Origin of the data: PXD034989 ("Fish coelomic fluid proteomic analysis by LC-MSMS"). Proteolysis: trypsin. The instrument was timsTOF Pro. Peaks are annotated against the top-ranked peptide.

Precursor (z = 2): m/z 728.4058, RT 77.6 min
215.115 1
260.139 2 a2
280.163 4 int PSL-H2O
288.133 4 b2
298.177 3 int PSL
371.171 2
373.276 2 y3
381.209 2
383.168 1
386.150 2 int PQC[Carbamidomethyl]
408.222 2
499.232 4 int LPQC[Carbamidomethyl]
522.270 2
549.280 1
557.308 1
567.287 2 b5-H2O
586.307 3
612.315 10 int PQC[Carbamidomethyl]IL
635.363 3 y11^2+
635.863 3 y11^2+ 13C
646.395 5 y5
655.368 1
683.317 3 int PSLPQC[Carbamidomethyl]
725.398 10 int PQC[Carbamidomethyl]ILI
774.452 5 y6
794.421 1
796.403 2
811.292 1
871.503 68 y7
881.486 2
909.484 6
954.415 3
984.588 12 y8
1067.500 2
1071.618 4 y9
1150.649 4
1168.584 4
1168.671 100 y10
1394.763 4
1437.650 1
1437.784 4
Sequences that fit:
1. WTPSLPQC[Carbamidomethyl]ILIK (99%)
PTMs: carbamidomethylation on C8; Molecular formula: C68H110N16O17S; Calculated mass: 1454.7956 Da; Precursor mass error: +1.0 ppm; Bond coverage: 8 of 11; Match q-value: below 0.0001; Measured neutral mass: 1454.797 Da